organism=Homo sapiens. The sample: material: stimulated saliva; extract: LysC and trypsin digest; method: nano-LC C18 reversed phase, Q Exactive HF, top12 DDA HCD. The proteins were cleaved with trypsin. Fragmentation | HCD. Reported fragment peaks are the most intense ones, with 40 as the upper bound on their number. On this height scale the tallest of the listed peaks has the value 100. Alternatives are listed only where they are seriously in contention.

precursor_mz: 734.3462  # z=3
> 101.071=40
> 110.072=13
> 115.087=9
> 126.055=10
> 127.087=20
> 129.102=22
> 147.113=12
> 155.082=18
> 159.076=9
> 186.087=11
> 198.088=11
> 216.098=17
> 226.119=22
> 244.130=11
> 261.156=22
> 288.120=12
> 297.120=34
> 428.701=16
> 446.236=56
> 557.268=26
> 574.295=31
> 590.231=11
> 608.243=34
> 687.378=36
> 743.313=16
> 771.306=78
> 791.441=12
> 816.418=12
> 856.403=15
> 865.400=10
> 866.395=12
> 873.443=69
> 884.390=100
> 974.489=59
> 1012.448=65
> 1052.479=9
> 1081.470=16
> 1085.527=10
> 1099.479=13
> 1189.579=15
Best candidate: (-17.03)-QGQSSHYIQSQTGEIQGQNK 99%
Modified residues: cyclisation to pyroglutamate on the N-terminus | Formula: C91H141N29O35 | Protein match: Repetin (RPTN, Q6XPR3) | Position in protein: 577-596 | Organism: Homo sapiens | Residues whose order the peaks leave open: Q1-Q3, S4-H6, G17-Q18
Fragment assignments:
> 101.071=40 <imm(Q)>
> 110.072=13 <imm(H)>
> 115.087=9 <unknown>
> 126.055=10 <unknown>
> 127.087=20 <unknown>
> 129.102=22 <y(1)-H2O>
> 147.113=12 <y(1)>
> 155.082=18 <unknown>
> 159.076=9 <TG internal>
> 186.087=11 <GQ internal>
> 198.088=11 <QS-H2O internal>
> 216.098=17 <QS internal>
> 226.119=22 <unknown>
> 244.130=11 <y(2)-NH3>
> 261.156=22 <y(2)>
> 288.120=12 <TGE internal>
> 297.120=34 <b(3)>
> 428.701=16 <unknown>
> 446.236=56 <y(4)>
> 557.268=26 <y(5)-NH3>
> 574.295=31 <y(5)>
> 590.231=11 <b(6)-H2O>
> 608.243=34 <b(6)>
> 687.378=36 <y(6)>
> 743.313=16 <a(7)>
> 771.306=78 <b(7)>
> 791.441=12 <unknown>
> 816.418=12 <y(7)>
> 856.403=15 <unknown>
> 865.400=10 <unknown>
> 866.395=12 <unknown>
> 873.443=69 <y(8)>
> 884.390=100 <b(8)>
> 974.489=59 <y(9)>
> 1012.448=65 <b(9)>
> 1052.479=9 <unknown>
> 1081.470=16 <b(10)-H2O>
> 1085.527=10 <y(10)-NH3>
> 1099.479=13 <b(10)>
> 1189.579=15 <y(11)>